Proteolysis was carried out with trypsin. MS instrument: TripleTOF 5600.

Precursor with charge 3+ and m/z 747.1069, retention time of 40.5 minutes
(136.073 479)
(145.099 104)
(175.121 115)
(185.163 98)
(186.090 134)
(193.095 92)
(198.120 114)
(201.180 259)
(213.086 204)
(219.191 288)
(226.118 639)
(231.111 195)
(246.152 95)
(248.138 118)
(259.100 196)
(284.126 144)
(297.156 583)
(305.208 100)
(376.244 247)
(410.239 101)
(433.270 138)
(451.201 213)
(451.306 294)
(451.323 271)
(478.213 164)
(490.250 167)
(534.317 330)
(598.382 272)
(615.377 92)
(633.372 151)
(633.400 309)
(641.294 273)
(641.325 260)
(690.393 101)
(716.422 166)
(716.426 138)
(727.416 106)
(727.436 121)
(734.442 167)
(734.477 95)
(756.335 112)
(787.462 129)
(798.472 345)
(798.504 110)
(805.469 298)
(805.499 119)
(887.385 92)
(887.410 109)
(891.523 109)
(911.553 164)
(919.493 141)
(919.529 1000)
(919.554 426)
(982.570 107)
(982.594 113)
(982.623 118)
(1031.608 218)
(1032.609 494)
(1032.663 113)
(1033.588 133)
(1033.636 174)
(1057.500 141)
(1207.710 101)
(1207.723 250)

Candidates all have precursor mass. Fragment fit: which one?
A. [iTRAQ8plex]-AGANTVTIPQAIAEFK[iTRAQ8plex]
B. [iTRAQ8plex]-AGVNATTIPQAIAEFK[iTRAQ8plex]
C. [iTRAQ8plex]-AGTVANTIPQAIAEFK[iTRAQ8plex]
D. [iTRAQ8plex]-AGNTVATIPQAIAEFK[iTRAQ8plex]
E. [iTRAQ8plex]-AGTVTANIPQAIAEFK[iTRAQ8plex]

The answer is E, [iTRAQ8plex]-AGTVTANIPQAIAEFK[iTRAQ8plex]. The b and y ion matches total 11 for A, 11 for B, 13 for C, 11 for D and 15 for E.

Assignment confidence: 99%
Annotated peaks: 451.323: y1; 598.382: y2; 727.436: y3; 798.472: y4; 911.553: y5; 982.594: y6; 1207.710: y8; 376.244: b1; 433.270: b2; 534.317: b3; 633.400: b4; 734.442: b5; 805.469: b6; 919.529: b7; 1032.609: b8; 615.377: b4-H2O; 716.426: b5-H2O; 787.462: b6-H2O; 891.523: a7; 297.156: internal PQA